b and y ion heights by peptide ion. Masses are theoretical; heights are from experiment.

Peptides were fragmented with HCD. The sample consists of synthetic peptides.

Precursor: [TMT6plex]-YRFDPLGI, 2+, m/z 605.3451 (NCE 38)
[132.102, 20] y1, [189.123, 30] y2, [399.260, 40] y4, [406.219, 999] b4²⁺, [454.745, 50] b5²⁺, [511.287, 50] b6²⁺
[539.798, 40] b7²⁺, [811.430, 50] b4

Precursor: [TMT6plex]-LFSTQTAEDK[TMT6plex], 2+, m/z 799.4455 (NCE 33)
[343.254, 639] b1, [376.276, 999] y1, [490.323, 350] b2, [491.303, 250] y2, [577.355, 200] b3, [620.345, 140] y3
[678.402, 150] b4, [691.382, 190] y4, [792.430, 240] y5, [806.461, 190] b5, [907.509, 100] b6, [920.489, 90] y6
[978.546, 70] b7, [1021.536, 110] y7, [1107.588, 80] b8, [1108.568, 170] y8, [1222.615, 220] b9, [1255.637, 180] y9

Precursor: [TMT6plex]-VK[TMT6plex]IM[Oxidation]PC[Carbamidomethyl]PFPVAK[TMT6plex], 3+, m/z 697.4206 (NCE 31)
[322.221, 200] y4²⁺, [329.239, 30] b1, [343.752, 40] b2²⁺, [376.276, 100] y1, [395.755, 10] y5²⁺, [400.294, 100] b3²⁺
[444.281, 50] y6²⁺, [447.313, 220] y2, [473.812, 350] b4²⁺, [522.338, 30] b5²⁺, [524.297, 10] y7²⁺, [546.381, 90] y3
[572.823, 60] y8²⁺, [602.353, 589] b6²⁺, [643.434, 999] y4, [650.880, 20] b7²⁺, [686.497, 30] b2, [724.414, 440] b8²⁺
[790.502, 90] y5, [799.581, 40] b3, [822.474, 30] b10²⁺, [857.993, 10] b11²⁺, [881.512, 20] y11²⁺, [887.555, 380] y6
[946.616, 90] b4, [1047.586, 20] y7, [1144.639, 110] y8, [1203.699, 40] b6, [1447.821, 20] b8

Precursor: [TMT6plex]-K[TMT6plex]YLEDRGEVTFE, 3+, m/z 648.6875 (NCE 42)
[148.060, 699] y1, [294.218, 440] b1²⁺, [295.129, 629] y2, [375.749, 360] b2²⁺, [396.177, 30] y3, [432.291, 390] b3²⁺
[496.813, 400] b4²⁺, [554.326, 999] b5²⁺, [587.428, 270] b1, [632.377, 120] b6²⁺, [660.887, 40] b7²⁺, [725.409, 440] b8²⁺
[750.491, 100] b2, [774.943, 80] b9²⁺, [837.410, 280] y7, [863.576, 60] b3, [952.437, 120] y8, [992.618, 70] b4
[1081.480, 60] y9, [1107.645, 130] b5, [1194.564, 60] y10, [1357.627, 110] y11, [1449.810, 40] b8

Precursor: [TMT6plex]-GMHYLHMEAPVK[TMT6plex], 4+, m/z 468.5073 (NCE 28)
[278.149, 50] b3²⁺, [286.702, 579] y3²⁺, [322.221, 50] y4²⁺, [323.504, 50] b6³⁺, [359.681, 30] b4²⁺, [367.184, 30] b7³⁺
[376.276, 999] y1, [410.198, 420] b8³⁺, [416.223, 50] b5²⁺, [418.232, 60] b2, [433.877, 420] b9³⁺, [466.228, 60] b10³⁺
[475.344, 490] y2, [484.752, 529] b6²⁺, [550.273, 150] b7²⁺, [555.291, 50] b3, [572.397, 450] y3, [614.794, 569] b8²⁺
[643.434, 60] y4, [650.312, 819] b9²⁺, [718.354, 60] b4, [772.477, 10] y5, [831.438, 170] b5, [968.497, 20] b6

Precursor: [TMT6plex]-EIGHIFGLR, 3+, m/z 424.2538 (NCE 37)
[175.119, 200] y1, [288.203, 20] y2, [333.692, 70] b4²⁺, [345.224, 130] y3, [359.213, 300] b1, [371.722, 20] y6²⁺
[472.297, 230] b2, [492.293, 589] y4, [529.318, 999] b3, [605.377, 280] y5, [666.377, 160] b4, [742.436, 10] y6
[799.457, 20] y7

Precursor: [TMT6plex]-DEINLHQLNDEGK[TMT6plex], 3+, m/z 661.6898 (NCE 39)
[345.197, 80] b1, [376.276, 120] y1, [433.297, 340] y2, [474.240, 210] b2, [476.258, 280] b6²⁺, [540.288, 370] b7²⁺
[562.340, 310] y3, [585.309, 30] y8²⁺, [587.324, 180] b3, [596.830, 60] b8²⁺, [653.851, 20] b9²⁺, [677.367, 190] y4
[701.367, 999] b4, [711.365, 40] b10²⁺, [791.410, 400] y5, [814.451, 929] b5, [904.494, 330] y6, [951.510, 100] b6
[1032.552, 110] y7, [1169.611, 30] y8

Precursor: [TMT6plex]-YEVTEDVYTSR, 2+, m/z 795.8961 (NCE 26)
[175.119, 223] y1, [262.151, 71] y2, [393.234, 259] b1, [522.276, 376] b2, [526.262, 106] y4, [621.345, 235] b3
[625.330, 999] y5, [722.392, 118] b4, [740.357, 129] y6, [851.435, 82] b5, [966.462, 976] b6, [970.448, 212] y8
[1065.530, 235] b7, [1069.516, 223] y9, [1198.559, 176] y10, [1228.594, 165] b8, [1329.641, 94] b9, [1416.673, 47] b10

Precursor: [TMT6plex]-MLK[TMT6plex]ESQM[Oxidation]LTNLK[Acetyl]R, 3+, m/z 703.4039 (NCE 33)
[175.119, 999] y1, [345.224, 90] y2, [361.211, 340] b1, [416.280, 280] b3²⁺, [458.309, 70] y3, [474.295, 150] b2
[480.801, 609] b4²⁺, [524.317, 380] b5²⁺, [572.352, 300] y4, [588.347, 669] b6²⁺, [661.864, 350] b7²⁺, [673.399, 440] y5
[718.406, 140] b8²⁺, [768.930, 100] b9²⁺, [786.483, 310] y6, [817.958, 80] y11²⁺, [825.952, 220] b10²⁺, [874.501, 110] y12²⁺
[882.494, 120] b11²⁺, [933.519, 60] y7, [967.546, 140] b12²⁺, [1148.609, 50] y9

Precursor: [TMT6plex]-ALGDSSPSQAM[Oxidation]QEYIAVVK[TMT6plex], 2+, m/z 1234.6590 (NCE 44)
[301.207, 709] b1, [376.276, 639] y1, [414.291, 300] b2, [471.313, 150] b3, [475.344, 440] y2, [574.413, 230] y3
[586.340, 999] b4, [673.372, 350] b5, [758.534, 90] y5, [760.404, 629] b6, [921.597, 70] y6, [944.489, 150] b8
[1050.640, 30] y7, [1072.547, 240] b9, [1143.584, 160] b10

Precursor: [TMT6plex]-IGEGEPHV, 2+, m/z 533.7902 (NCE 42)
[255.145, 450] y2, [343.254, 220] b1, [352.198, 220] y3, [400.276, 120] b2, [475.251, 30] b7²⁺, [529.318, 310] b3
[538.262, 10] y5, [586.340, 529] b4, [715.382, 999] b5, [724.326, 10] y7, [812.435, 110] b6